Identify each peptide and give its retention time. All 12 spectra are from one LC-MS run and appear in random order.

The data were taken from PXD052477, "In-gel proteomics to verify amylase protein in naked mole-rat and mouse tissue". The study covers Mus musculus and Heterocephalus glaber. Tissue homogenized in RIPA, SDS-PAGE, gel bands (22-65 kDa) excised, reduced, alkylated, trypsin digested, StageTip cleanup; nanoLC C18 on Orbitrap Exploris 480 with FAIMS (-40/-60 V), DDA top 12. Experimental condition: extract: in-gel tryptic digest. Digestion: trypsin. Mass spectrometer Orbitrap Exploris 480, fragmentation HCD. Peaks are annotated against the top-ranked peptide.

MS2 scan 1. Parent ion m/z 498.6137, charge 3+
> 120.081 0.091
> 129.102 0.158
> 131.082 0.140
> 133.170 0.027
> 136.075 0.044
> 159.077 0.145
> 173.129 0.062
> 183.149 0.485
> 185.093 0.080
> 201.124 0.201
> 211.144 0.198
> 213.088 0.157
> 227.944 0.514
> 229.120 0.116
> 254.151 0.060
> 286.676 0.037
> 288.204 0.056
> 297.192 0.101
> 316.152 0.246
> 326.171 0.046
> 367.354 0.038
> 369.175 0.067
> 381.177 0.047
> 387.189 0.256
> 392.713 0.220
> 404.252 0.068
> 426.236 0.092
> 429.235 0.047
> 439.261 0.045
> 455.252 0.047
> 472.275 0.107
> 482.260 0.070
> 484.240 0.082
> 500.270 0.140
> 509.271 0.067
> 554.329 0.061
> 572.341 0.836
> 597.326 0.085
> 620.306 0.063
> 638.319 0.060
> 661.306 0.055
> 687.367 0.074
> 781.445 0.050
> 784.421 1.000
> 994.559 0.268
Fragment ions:
| m/z | ion |
|---|---|
| 404.25 | y3 +KEK |
| 572.34 | y5 +PA |
| 286.68 | y5++ |
| 687.37 | y6 +D |
| 784.42 | y7 +P |
| 392.71 | y7++ |
| 994.56 | y9 +PI |
| 554.33 | y10++ +I |
| 159.08 | b2 +AS |
| 387.19 | b4 +LD |
| 500.27 | b5 +I |
| 597.33 | b6 +P |
| 129.10 | y1-H2O |
| 254.15 | b3-H2O |
| 369.18 | b4-H2O |
| 482.26 | b5-H2O |
| 131.08 | a2 |
| 472.28 | a5 |
| 173.13 | internal SL-CO |
| 183.15 | internal IP-CO |
| 185.09 | internal PD-CO |
| 201.12 | internal SL |
| 211.14 | internal IP |
| 213.09 | internal PD |
| 229.12 | internal LD |
| 297.19 | internal PAK |
| 316.15 | internal SLD |
| 326.17 | internal DIP |
| 381.18 | internal PDPA |
| 426.24 | internal PAKE |
| 429.24 | internal SLDI |
| 509.27 | internal PDPAK |
| 638.32 | internal PDPAKE |
Proposed sequence: ASLDIPIPDPAKEK
Confidence: 0.99
Lower-ranked matches: none in contention
tR = 41.9 min

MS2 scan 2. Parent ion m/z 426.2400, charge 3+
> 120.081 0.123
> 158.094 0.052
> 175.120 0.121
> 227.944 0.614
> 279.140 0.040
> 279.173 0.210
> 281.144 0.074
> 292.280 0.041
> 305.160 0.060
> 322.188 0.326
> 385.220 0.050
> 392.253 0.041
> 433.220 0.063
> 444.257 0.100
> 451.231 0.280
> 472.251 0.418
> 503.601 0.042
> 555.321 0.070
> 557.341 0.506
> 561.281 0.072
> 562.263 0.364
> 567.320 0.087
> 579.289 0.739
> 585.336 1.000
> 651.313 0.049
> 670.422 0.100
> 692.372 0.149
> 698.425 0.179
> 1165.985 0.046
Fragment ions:
| m/z | ion |
|---|---|
| 175.12 | y1 +R |
| 322.19 | y2 +F |
| 451.23 | y3 +E |
| 579.29 | y4 +Q |
| 692.37 | y5 +L |
| 385.22 | b3 +LRD |
| 472.25 | b4 +S |
| 585.34 | b5 +L |
| 698.43 | b6 +L |
| 158.09 | y1-NH3 |
| 305.16 | y2-NH3 |
| 433.22 | y3-H2O |
| 561.28 | y4-H2O |
| 562.26 | y4-NH3 |
| 281.14 | y4-H2O++ |
| 567.32 | b5-H2O |
| 444.26 | a4 |
| 557.34 | a5 |
| 670.42 | a6 |
| 120.08 | imm. F |
Proposed sequence: LRDSLLQEFR
Confidence: 0.99
Lower-ranked matches: none in contention
tR = 40.1 min

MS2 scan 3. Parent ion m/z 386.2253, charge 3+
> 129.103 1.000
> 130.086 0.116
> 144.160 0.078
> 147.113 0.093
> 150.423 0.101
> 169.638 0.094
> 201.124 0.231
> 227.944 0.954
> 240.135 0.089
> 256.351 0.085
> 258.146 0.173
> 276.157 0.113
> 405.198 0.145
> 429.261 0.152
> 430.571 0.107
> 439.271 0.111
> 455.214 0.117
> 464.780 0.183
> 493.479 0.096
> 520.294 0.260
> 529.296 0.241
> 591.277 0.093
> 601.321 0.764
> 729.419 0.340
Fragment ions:
| m/z | ion |
|---|---|
| 147.11 | y1 +K |
| 276.16 | y2 +E |
| 405.20 | y3 +E |
| 601.32 | y5 +PV |
| 729.42 | y6 +K |
| 429.26 | y7++ +K |
| 464.78 | y8++ +A |
| 529.30 | y9++ +E |
| 129.10 | y1-H2O |
| 130.09 | y1-NH3 |
| 258.15 | y2-H2O |
| 520.29 | y9-H2O++ |
| 201.12 | a2 |
| 455.21 | internal PVEE |
Proposed sequence: VEAKKPVEEK
Confidence: 0.99
Lower-ranked matches: none in contention
tR = 7.9 min

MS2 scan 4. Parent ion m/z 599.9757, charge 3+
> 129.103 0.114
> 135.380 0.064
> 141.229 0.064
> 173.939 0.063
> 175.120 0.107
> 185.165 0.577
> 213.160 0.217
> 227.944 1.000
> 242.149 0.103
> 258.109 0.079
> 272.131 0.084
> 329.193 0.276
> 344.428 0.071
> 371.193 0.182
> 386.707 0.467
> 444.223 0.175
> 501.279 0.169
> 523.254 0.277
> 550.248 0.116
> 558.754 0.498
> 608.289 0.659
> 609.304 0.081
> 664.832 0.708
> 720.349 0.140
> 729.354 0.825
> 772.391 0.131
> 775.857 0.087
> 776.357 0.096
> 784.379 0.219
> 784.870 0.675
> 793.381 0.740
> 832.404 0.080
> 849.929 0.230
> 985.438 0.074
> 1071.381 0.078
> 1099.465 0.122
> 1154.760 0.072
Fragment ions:
| m/z | ion |
|---|---|
| 175.12 | y1 +R |
| 501.28 | y5 |
| 329.19 | y6++ +R |
| 386.71 | y7++ +D |
| 444.22 | y8++ +D |
| 558.75 | y10++ +ND |
| 608.29 | y11++ +V |
| 664.83 | y12++ +L |
| 729.35 | y13++ +E |
| 793.38 | y14++ +Q |
| 849.93 | y15++ +L |
| 213.16 | b2 +VL |
| 985.44 | y9-NH3 |
| 1099.47 | y10-NH3 |
| 550.25 | y10-NH3++ |
| 720.35 | y13-H2O++ |
| 784.38 | y14-H2O++ |
| 784.87 | y14-NH3++ |
| 185.17 | a2 |
| 242.15 | internal LQ |
| 258.11 | internal QE |
| 371.19 | internal LQE |
Proposed sequence: VLQELVNDDDRPAGTR
Confidence: 0.99
Lower-ranked matches: none in contention
tR = 30.9 min

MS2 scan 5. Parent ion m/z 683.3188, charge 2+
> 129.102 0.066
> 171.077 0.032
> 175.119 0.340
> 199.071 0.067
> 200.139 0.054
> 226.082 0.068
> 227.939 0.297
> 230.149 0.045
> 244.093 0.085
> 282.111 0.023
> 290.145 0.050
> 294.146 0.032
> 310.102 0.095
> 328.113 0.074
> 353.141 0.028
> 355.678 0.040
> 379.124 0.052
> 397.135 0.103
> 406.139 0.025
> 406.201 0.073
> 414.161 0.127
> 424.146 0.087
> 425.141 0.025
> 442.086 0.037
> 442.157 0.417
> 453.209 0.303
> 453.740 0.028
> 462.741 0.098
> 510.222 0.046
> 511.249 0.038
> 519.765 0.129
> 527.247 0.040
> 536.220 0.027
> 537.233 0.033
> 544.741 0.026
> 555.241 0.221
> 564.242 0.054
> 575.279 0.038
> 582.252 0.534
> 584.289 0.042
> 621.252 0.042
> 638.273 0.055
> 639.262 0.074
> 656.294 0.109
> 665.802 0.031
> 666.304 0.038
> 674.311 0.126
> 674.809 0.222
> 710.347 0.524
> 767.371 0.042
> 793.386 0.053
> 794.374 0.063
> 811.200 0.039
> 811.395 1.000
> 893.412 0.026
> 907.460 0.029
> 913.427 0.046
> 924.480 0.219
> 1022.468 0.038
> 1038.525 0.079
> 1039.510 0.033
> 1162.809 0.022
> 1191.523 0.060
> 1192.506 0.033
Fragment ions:
| m/z | ion |
|---|---|
| 175.12 | y1 +R |
| 290.15 | y2 +D |
| 453.21 | y3 +Y |
| 582.25 | y4 +E |
| 710.35 | y5 +K |
| 355.68 | y5++ |
| 811.40 | y6 +T |
| 406.20 | y6++ |
| 924.48 | y7 +L |
| 462.74 | y7++ |
| 1038.53 | y8 +N |
| 519.77 | y8++ |
| 584.29 | y9++ +E |
| 199.07 | b2 +[Gln->pyro-Glu]-QS |
| 328.11 | b3 +E |
| 442.16 | b4 +N |
| 555.24 | b5 +L |
| 656.29 | b6 +T |
| 913.43 | b8 +KE |
| 1191.52 | b10 +YD |
| 564.24 | y4-H2O |
| 793.39 | y6-H2O |
| 794.37 | y6-NH3 |
| 907.46 | y7-NH3 |
| 453.74 | y7-H2O++ |
| 511.25 | y8-NH3++ |
| 575.28 | y9-H2O++ |
| 310.10 | b3-H2O |
| 424.15 | b4-H2O |
| 537.23 | b5-H2O |
| 638.27 | b6-H2O |
| 639.26 | b6-NH3 |
| 171.08 | a2 |
| 414.16 | a4 |
| 527.25 | a5 |
| 674.31 | parent-H2O++ |
| 674.81 | parent-NH3++ |
| 226.08 | internal EN-H2O |
| 230.15 | internal TK |
| 244.09 | internal EN |
Proposed sequence: [Gln->pyro-Glu]-QSENLTKEYDR
Confidence: 0.99
Lower-ranked matches: none in contention
tR = 25.0 min

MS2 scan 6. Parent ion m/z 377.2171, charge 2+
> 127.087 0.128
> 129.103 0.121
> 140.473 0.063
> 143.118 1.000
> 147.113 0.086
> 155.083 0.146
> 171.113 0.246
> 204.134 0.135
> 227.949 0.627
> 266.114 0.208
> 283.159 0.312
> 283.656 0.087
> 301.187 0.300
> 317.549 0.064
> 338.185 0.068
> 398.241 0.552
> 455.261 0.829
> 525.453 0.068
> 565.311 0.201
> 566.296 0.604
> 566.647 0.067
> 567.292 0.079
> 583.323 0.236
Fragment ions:
| m/z | ion |
|---|---|
| 147.11 | y1 +K |
| 204.13 | y2 +G |
| 301.19 | y3 +P |
| 398.24 | y4 +P |
| 455.26 | y5 +G |
| 583.32 | y6 +Q |
| 171.11 | b2 +GL |
| 129.10 | y1-H2O |
| 566.30 | y6-NH3 |
| 338.19 | b4-H2O |
| 143.12 | a2 |
| 127.09 | internal GP-CO |
| 155.08 | internal GP |
Proposed sequence: GLQGPPGK
Confidence: 0.99
Lower-ranked matches: none in contention
tR = 14.4 min

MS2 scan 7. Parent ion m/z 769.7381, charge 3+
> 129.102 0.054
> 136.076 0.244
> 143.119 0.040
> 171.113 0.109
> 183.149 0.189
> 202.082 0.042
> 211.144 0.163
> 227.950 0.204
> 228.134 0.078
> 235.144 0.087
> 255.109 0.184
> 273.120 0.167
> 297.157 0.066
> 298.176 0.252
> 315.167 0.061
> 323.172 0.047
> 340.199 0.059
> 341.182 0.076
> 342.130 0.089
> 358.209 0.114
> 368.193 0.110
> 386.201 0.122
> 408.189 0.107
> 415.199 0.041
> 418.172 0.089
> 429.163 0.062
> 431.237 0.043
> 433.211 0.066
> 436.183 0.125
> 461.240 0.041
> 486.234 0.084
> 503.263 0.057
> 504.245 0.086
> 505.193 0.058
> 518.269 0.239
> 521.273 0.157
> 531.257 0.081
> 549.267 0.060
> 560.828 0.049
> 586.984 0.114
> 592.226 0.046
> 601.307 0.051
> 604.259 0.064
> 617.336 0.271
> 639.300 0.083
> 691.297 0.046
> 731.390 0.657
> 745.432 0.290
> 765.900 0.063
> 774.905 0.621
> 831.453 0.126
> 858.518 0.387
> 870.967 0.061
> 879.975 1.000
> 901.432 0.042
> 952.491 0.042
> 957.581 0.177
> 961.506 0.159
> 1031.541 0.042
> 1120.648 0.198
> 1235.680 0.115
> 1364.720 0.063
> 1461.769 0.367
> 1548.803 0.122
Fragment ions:
| m/z | ion |
|---|---|
| 431.24 | y4 |
| 518.27 | y5 +S |
| 617.34 | y6 +V |
| 745.43 | y7 +K |
| 858.52 | y8 +L |
| 957.58 | y9 +V |
| 1120.65 | y10 +Y |
| 560.83 | y10++ |
| 1235.68 | y11 +D |
| 1364.72 | y12 +E |
| 1461.77 | y13 +P |
| 731.39 | y13++ |
| 1548.80 | y14 +S |
| 774.91 | y14++ |
| 831.45 | y15++ +L |
| 879.98 | y16++ +P |
| 961.51 | y17++ +Y |
| 171.11 | b2 +LG |
| 228.13 | b3 +G |
| 315.17 | b4 +S |
| 386.20 | b5 +A |
| 549.27 | b6 +Y |
| 765.90 | y14-H2O++ |
| 870.97 | y16-H2O++ |
| 1031.54 | y19-H2O++ |
| 297.16 | b4-H2O |
| 368.19 | b5-H2O |
| 531.26 | b6-H2O |
| 143.12 | a2 |
| 358.21 | a5 |
| 521.27 | a6 |
| 183.15 | internal PL-CO |
| 202.08 | internal GGS |
| 211.14 | internal PL |
| 273.12 | internal GGSA |
| 298.18 | internal PLS |
| 342.13 | internal PED |
| 429.16 | internal SPED |
| 461.24 | internal YPLS |
| 505.19 | internal PEDY |
| 604.26 | internal PEDYV |
| 639.30 | internal PLSPED |
| 136.08 | imm. Y |
Proposed sequence: LGGSAYPLSPEDYVLKVSQAGR
Confidence: 0.99
Lower-ranked matches: none in contention
tR = 46.2 min

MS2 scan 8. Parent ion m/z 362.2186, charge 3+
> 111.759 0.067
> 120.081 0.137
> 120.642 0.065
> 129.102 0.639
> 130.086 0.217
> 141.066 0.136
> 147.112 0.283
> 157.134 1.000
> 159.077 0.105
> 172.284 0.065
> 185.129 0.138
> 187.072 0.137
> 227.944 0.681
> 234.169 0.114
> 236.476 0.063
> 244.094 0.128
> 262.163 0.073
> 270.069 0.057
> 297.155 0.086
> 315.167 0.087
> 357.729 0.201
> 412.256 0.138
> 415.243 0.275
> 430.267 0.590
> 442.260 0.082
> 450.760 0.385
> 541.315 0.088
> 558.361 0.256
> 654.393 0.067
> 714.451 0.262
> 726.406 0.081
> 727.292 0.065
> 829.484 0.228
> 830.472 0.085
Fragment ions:
| m/z | ion |
|---|---|
| 147.11 | y1 +K |
| 430.27 | y4 +PSV |
| 558.36 | y5 +K |
| 714.45 | y7 +GV |
| 357.73 | y7++ |
| 829.48 | y8 +D |
| 415.24 | y8++ |
| 450.76 | y9++ +A |
| 185.13 | b2 +AI |
| 129.10 | y1-H2O |
| 130.09 | y1-NH3 |
| 412.26 | y4-H2O |
| 157.13 | a2 |
| 159.08 | internal AD-CO |
| 187.07 | internal AD |
| 244.09 | internal ADG |
Proposed sequence: AIADGVKPSVK
Confidence: 0.99
Lower-ranked matches: none in contention
tR = 21.1 min

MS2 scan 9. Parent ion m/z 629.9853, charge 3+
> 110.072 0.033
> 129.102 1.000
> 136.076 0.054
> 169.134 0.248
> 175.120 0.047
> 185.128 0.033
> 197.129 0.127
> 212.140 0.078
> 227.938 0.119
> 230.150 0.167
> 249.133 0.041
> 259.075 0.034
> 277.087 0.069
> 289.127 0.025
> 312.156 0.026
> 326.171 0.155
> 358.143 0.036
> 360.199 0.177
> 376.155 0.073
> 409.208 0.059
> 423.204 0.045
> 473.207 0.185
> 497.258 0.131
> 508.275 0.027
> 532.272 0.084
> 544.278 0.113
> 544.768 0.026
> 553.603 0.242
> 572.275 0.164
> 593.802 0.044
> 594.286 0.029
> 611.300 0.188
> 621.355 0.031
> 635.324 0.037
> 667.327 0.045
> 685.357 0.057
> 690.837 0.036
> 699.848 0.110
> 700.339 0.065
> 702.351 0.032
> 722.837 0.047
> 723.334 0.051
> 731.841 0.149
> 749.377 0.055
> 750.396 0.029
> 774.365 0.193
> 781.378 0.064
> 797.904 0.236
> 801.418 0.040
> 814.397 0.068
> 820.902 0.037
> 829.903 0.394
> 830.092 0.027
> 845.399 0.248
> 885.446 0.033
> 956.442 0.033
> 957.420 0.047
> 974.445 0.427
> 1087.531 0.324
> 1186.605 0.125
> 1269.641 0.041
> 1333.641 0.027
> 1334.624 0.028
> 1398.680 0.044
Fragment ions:
| m/z | ion |
|---|---|
| 175.12 | y1 +R |
| 360.20 | y3 +GQ |
| 497.26 | y4 +H |
| 249.13 | y4++ |
| 611.30 | y5 +N |
| 774.37 | y6 +Y |
| 845.40 | y7 +A |
| 423.20 | y7++ |
| 974.45 | y8 +E |
| 1087.53 | y9 +I |
| 1186.61 | y10 +V |
| 593.80 | y10++ |
| 1333.64 | y11 +M[Oxidation] |
| 667.33 | y11++ |
| 731.84 | y12++ +E |
| 781.38 | y13++ +V |
| 829.90 | y14++ +P |
| 553.60 | y14+++ |
| 230.15 | b2 +TK |
| 702.35 | b6 |
| 801.42 | b7 +V |
| 956.44 | y8-H2O |
| 957.42 | y8-NH3 |
| 1269.64 | y11-CH4SO |
| 635.32 | y11-CH4SO++ |
| 1398.68 | y12-CH4SO |
| 699.85 | y12-CH4SO++ |
| 722.84 | y12-H2O++ |
| 723.33 | y12-NH3++ |
| 749.38 | y13-CH4SO++ |
| 797.90 | y14-CH4SO++ |
| 820.90 | y14-H2O++ |
| 885.45 | y15-NH3++ |
| 212.14 | b2-H2O |
| 169.13 | internal PV-CO |
| 197.13 | internal PV |
| 259.08 | internal EM[Oxidation]-H2O |
| 277.09 | internal EM[Oxidation] |
| 326.17 | internal PVE |
| 358.14 | internal VEM[Oxidation]-H2O |
| 376.16 | internal VEM[Oxidation] |
| 473.21 | internal PVEM[Oxidation] |
| 572.28 | internal PVEM[Oxidation]V |
| 685.36 | internal PVEM[Oxidation]VI |
| 110.07 | imm. H |
| 136.08 | imm. Y |
Proposed sequence: TKPVEM[Oxidation]VIEAYNHGQR
Confidence: 0.99
Lower-ranked matches: none in contention
tR = 31.8 min

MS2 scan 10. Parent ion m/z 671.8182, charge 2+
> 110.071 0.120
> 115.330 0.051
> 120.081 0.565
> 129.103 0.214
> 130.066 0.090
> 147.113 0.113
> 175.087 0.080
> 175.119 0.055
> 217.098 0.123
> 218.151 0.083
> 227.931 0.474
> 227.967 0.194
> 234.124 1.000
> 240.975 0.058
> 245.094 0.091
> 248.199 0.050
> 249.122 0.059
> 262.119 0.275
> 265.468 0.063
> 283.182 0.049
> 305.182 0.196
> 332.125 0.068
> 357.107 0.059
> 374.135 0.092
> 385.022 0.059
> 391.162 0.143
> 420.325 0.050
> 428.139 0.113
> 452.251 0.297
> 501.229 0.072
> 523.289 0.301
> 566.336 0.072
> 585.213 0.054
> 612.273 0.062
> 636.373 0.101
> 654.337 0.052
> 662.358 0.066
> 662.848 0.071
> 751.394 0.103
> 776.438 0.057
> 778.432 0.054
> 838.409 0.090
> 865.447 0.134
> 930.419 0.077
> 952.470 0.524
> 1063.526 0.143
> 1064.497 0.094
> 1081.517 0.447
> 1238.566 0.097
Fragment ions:
| m/z | ion |
|---|---|
| 147.11 | y1 +K |
| 218.15 | y2 +A |
| 305.18 | y3 +S |
| 452.25 | y4 +F |
| 523.29 | y5 +A |
| 636.37 | y6 +L |
| 751.39 | y7 +D |
| 865.45 | y8 +N |
| 952.47 | y9 +S |
| 1081.52 | y10 +E |
| 262.12 | b2 +NF |
| 391.16 | b3 +E |
| 129.10 | y1-H2O |
| 1064.50 | y10-NH3 |
| 245.09 | b2-NH3 |
| 374.14 | b3-NH3 |
| 234.12 | a2 |
| 120.08 | imm. F |
Proposed sequence: NFESNDLAFSAK
Confidence: 0.99
Lower-ranked matches: none in contention
tR = 37.5 min

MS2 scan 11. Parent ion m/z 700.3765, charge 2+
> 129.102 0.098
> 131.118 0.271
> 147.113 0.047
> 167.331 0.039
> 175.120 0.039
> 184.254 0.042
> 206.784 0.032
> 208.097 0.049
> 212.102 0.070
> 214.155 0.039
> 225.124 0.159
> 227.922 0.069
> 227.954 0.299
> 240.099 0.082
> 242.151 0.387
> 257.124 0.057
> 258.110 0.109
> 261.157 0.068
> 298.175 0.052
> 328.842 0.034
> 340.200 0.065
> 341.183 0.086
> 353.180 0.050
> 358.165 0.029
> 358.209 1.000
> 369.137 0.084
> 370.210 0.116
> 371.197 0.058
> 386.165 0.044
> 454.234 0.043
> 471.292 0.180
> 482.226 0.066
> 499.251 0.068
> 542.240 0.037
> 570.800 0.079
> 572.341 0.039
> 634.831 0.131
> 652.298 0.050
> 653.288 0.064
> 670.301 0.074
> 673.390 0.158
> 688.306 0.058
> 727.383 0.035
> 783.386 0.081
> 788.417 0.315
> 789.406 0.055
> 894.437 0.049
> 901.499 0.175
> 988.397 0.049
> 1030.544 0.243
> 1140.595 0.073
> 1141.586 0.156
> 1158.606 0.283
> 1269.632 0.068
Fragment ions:
| m/z | ion |
|---|---|
| 147.11 | y1 +K |
| 261.16 | y2 +N |
| 358.21 | y3 +P |
| 471.29 | y4 +L |
| 572.34 | y5 +T |
| 673.39 | y6 +T |
| 788.42 | y7 +D |
| 901.50 | y8 +I |
| 1030.54 | y9 +E |
| 1158.61 | y10 +Q |
| 242.15 | b2 +LQ |
| 370.21 | b3 +Q |
| 499.25 | b4 +E |
| 129.10 | y1-H2O |
| 340.20 | y3-H2O |
| 341.18 | y3-NH3 |
| 1140.60 | y10-H2O |
| 1141.59 | y10-NH3 |
| 570.80 | y10-H2O++ |
| 1269.63 | y11-NH3 |
| 634.83 | y11-H2O++ |
| 225.12 | b2-NH3 |
| 353.18 | b3-NH3 |
| 482.23 | b4-NH3 |
| 214.16 | a2 |
| 212.10 | internal PN |
| 240.10 | internal QE-H2O |
| 257.12 | internal QQ |
| 258.11 | internal QE |
| 386.17 | internal QQE |
Proposed sequence: LQQEIDTTLPNK
Confidence: 0.99
Lower-ranked matches: none in contention
tR = 30.9 min

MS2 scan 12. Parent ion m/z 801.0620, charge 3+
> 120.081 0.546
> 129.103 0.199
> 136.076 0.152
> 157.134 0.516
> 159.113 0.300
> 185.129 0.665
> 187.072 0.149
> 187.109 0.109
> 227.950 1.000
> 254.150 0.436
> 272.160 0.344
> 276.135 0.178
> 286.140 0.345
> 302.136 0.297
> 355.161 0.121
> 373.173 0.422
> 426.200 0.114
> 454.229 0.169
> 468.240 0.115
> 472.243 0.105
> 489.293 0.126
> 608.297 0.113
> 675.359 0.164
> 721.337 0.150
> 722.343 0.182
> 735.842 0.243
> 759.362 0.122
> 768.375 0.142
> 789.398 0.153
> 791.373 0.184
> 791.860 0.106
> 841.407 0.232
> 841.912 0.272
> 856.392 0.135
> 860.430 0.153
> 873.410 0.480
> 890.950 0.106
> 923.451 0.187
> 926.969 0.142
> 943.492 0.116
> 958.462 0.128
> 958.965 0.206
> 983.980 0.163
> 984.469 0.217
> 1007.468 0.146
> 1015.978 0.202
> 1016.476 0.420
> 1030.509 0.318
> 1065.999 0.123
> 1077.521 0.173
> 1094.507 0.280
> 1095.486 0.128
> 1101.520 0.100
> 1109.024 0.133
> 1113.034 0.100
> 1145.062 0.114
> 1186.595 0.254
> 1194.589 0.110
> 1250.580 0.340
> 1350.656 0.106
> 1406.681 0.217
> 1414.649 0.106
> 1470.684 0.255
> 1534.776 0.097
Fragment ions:
| m/z | ion |
|---|---|
| 489.29 | y3 +RWK |
| 675.36 | y5 +GE |
| 789.40 | y6 +N |
| 860.43 | y7 +A |
| 1007.47 | y8 +M[Oxidation] |
| 1094.51 | y9 +S |
| 1250.58 | y11 +GV |
| 1470.68 | y13 +GY |
| 735.84 | y13++ |
| 873.41 | y15++ +FQ |
| 958.46 | y17++ +AV |
| 1015.98 | y18++ +D |
| 1109.02 | y20++ +SV |
| 185.13 | b2 +IA |
| 272.16 | b3 +S |
| 129.10 | y1-H2O |
| 1030.51 | y9-CH4SO |
| 1186.60 | y11-CH4SO |
| 1406.68 | y13-CH4SO |
| 791.37 | y14-NH3++ |
| 841.41 | y15-CH4SO++ |
| 983.98 | y18-CH4SO++ |
| 254.15 | b3-H2O |
| 468.24 | b5-H2O |
| 157.13 | a2 |
| 159.11 | internal SV-CO |
| 187.07 | internal DA |
| 187.11 | internal SV |
| 276.14 | internal FQ |
| 286.14 | internal VDA |
| 302.14 | internal SVD |
| 373.17 | internal ASVD |
| 120.08 | imm. F |
| 136.08 | imm. Y |
| 841.91 | y15-CH4SO++ iso1 |
| 958.97 | y17++ iso1 |
| 1016.48 | y18++ iso1 |
Proposed sequence: IASVDAVFQGYGVSM[Oxidation]ANGERWK
Confidence: 0.99
Lower-ranked matches: none in contention
tR = 43.5 min